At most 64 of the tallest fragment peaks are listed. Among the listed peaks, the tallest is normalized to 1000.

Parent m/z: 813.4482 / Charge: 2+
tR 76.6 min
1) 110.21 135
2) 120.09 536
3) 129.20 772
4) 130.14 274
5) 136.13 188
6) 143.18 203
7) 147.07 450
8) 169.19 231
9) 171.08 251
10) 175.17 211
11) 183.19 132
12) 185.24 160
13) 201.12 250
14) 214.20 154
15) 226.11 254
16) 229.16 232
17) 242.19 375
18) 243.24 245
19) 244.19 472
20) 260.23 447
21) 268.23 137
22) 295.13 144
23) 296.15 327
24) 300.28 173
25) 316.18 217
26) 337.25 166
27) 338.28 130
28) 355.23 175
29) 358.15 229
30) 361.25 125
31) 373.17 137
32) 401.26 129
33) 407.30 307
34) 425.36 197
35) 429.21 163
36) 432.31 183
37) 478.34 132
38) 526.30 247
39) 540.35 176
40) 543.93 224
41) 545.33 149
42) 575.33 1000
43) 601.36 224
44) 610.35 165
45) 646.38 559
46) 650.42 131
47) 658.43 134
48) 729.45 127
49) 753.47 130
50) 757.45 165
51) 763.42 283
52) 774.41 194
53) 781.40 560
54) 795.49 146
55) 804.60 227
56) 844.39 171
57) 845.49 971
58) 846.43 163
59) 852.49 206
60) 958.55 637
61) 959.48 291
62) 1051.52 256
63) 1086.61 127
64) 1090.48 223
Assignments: 147.07 is y1 | 260.23 is y2 | 407.30 is y3 | 478.34 is y4 | 575.33 is y5 | 646.38 is y6 | 774.41 is y7 | 845.49 is y8 | 958.55 is y9 | 1086.61 is y10 | 543.93 is y10^2 | 183.19 is b2 | 296.15 is b3 | 540.35 is b5 | 781.40 is b7 | 852.49 is b8 | 1051.52 is b10 | 242.19 is y2-18 | 757.45 is y7-17 | 763.42 is b7-18 | 268.23 is a3 | 804.60 is precursor-18^2 | 120.09 is imm(F) | 846.43 is y8 iso1 | 959.48 is y9 iso1
Interpretation: (-17.03)-QALEDKIAQAPAFLK 99%
Mods: cyclisation to pyroglutamate on the N-terminus; Formula: C75H120N18O22; Matched intensity: 52%; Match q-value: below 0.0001; Neutral mass: 1624.882 Da

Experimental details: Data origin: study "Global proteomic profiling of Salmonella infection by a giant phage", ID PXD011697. Taxonomy: Salmonella phage SPN3US. Experimental condition: material: cells; medium: M9CA medium with glucose. The protease here was trypsin. Instrument of acquisition: Orbitrap Fusion Lumos. Fragments were measured at unit resolution, so match them within 0.5 m/z.